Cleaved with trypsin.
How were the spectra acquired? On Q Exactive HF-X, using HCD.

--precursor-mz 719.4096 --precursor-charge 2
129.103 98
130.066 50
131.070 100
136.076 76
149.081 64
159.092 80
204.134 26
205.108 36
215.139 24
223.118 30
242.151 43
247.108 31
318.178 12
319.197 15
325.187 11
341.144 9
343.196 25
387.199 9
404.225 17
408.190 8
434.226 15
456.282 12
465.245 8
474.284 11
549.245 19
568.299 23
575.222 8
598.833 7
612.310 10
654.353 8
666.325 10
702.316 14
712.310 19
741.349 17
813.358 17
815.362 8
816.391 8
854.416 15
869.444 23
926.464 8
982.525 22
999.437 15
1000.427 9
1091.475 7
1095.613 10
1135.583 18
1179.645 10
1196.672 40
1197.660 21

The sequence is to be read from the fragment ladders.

The precursor at m/z 719.4096 with charge 2+ has a neutral mass of 1436.805 Da.

y series, C-terminal end first, starting from the mass of water plus a proton (19.018):
y2 204.134: +185.116 = a gap that fits G + K (order open)
y3 318.178: +114.044 = N
y4 465.245: +147.067 = F
y5 612.310: +147.065 = F
y6 741.349: +129.039 = E
y7 869.444: +128.095 = K
y8 982.525: +113.081 = L/I
y9 1095.613: +113.088 = L/I
y10 1196.672: +101.059 = T
Spacing between the final y ion and MH+: 241.14 = a gap that fits L/I + Q (order open)

b ladder, starting at 1.007 for a proton, read from the N-terminus:
b2 242.151: +241.144 = a gap that fits L/I + Q (order open)
b3 343.196: +101.045 = T
b4 456.282: +113.086 = L/I

That gives (241.144 Da)TLLKEFFN(185.116 Da); these steps do not settle the rest. Mass does not tell L from I, so L stands for either.

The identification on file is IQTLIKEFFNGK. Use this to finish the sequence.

- IQ: calculated 241.143, observed 241.144
- GK: calculated 185.116, observed 185.116
Its calculated mass is 1436.803 Da, and the precursor gives 1436.805.

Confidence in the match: confident
What each peak is: 129.103 [y1-H2O], 204.134 [y2], 242.151 [b2], 318.178 [y3], 325.187 [b3-H2O], 343.196 [b3], 456.282 [b4], 465.245 [y4], 598.833 [y10++], 612.310 [y5], 654.353 [y11-NH3++], 741.349 [y6], 869.444 [y7], 982.525 [y8], 1095.613 [y9], 1179.645 [y10-NH3], 1196.672 [y10]